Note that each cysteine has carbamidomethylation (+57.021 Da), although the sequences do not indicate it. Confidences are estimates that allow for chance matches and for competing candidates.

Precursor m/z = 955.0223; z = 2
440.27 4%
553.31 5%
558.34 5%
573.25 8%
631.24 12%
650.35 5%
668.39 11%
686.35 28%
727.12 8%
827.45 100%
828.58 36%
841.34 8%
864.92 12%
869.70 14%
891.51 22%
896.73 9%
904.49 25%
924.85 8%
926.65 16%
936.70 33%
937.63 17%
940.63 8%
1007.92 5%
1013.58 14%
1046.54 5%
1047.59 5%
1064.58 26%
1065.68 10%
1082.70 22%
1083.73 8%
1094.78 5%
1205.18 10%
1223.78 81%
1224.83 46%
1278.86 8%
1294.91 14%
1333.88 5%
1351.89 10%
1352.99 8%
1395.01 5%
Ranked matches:
1) EVIDTGAPLSVPVGGATLGR | very likely, 90%
Chemical formula: C83H141N23O28; Calculated monoisotopic mass: 1908.0316 Da; Mass error: -0.8 ppm; Explained intensity: 72%; Cleavages seen: 9 of 19; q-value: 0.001; Peptide ends: one end was not made by the enzyme
Fragment assignments: b4-NH3 (440.27); b5 (558.34); y7 (631.24); b7-H2O (668.39); b7 (686.35); y16 2+ (727.12); y9 (827.45); y9 13C (828.58); y18 2+ (841.34); b9 (896.73); y10 (926.65); y11 (1013.58); b11-H2O (1064.58); b11-H2O 13C (1065.68); b11 (1082.70); b11 13C (1083.73); y13 (1223.78); y13 13C (1224.83); b13 (1278.86); y14 (1294.91); y15-H2O (1333.88); y15 (1351.89); y15 13C (1352.99)

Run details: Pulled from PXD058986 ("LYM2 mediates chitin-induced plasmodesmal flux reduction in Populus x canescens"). The sample under study is from Populus tremula x Populus alba. Cleaved with trypsin. The instrument in this experiment was LTQ Orbitrap Velos. Expect fragment mass errors of up to 0.5 m/z.